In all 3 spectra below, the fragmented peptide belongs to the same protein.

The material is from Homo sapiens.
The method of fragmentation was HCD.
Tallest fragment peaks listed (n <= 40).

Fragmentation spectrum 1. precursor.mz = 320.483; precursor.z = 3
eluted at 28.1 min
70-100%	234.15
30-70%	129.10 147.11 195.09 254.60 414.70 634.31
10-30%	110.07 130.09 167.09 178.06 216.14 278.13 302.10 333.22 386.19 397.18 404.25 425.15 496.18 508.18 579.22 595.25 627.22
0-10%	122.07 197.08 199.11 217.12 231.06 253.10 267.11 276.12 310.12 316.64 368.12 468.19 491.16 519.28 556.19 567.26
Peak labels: 110.07 immonium H, 129.10 y1-H2O, 130.09 y1-NH3, 147.11 y1, 167.09 internal GH-CO, 195.09 internal GH, 216.14 y2-H2O, 217.12 y2-NH3, 231.06 internal DD, 234.15 y2, 253.10 internal HD, 302.10 internal DDA, 310.12 internal GHD, 333.22 y3, 368.12 internal HDD, 386.19 y7^2+, 404.25 y4, 414.70 y8^2+, 425.15 internal GHDD, 519.28 y5, 556.19 b5, 627.22 b6, 634.31 y6
Proposed peptide: MGHDDAVSK (0.99)

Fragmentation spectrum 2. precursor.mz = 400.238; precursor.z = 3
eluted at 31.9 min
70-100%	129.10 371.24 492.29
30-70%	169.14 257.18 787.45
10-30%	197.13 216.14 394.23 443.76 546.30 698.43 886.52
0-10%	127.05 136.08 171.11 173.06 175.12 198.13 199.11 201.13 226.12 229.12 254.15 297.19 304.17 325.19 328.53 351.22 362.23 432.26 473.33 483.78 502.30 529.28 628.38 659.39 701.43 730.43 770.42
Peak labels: 169.14 internal PV-CO, 175.12 y1, 197.13 internal PV, 198.13 b2-H2O, 199.11 b2-NH3, 216.14 b2, 254.15 internal PVG, 304.17 y2, 325.19 internal PVGA, 328.53 y9^3+, 394.23 y7^2+, 432.26 y3, 443.76 y8^2+, 483.78 y9-NH3^2+, 492.29 y9^2+, 529.28 y4-NH3, 546.30 y4, 659.39 y5, 730.43 y6, 770.42 y7-NH3, 787.45 y7, 886.52 y8
Proposed peptide: SKPVGALNKER (0.99)

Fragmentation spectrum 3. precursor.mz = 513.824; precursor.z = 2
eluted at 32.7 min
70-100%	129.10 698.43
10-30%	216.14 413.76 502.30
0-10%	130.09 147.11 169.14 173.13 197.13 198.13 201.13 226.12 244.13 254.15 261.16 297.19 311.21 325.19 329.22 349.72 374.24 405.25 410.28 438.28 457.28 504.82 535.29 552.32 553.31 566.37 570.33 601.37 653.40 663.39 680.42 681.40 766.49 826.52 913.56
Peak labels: 129.10 y1-H2O, 130.09 y1-NH3, 147.11 y1, 169.14 internal PV-CO, 173.13 a2, 197.13 internal PV, 198.13 internal SK-H2O, 201.13 b2, 216.14 internal SK, 244.13 y2-NH3, 254.15 internal PVG, 261.16 y2, 311.21 b3-H2O, 325.19 internal PVGA, 329.22 b3, 349.72 y7^2+, 374.24 y3, 405.25 y8-NH3^2+, 413.76 y8^2+, 438.28 internal PVGAL, 457.28 y9^2+, 502.30 y5, 504.82 precursor-H2O^2+, 552.32 internal PVGALN, 601.37 y6, 653.40 b7, 681.40 y7-NH3, 698.43 y7, 766.49 b8, 826.52 y8, 913.56 y9
Proposed peptide: LSKPVGALNK (0.99)

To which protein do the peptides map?
Protein FAN (NSMAF, Q92636).

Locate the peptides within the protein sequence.
LSKPVGALNK (359-368), SKPVGALNKER (360-370), MGHDDAVSK (711-719).

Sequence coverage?
A total of 21 of 917 residues (2%).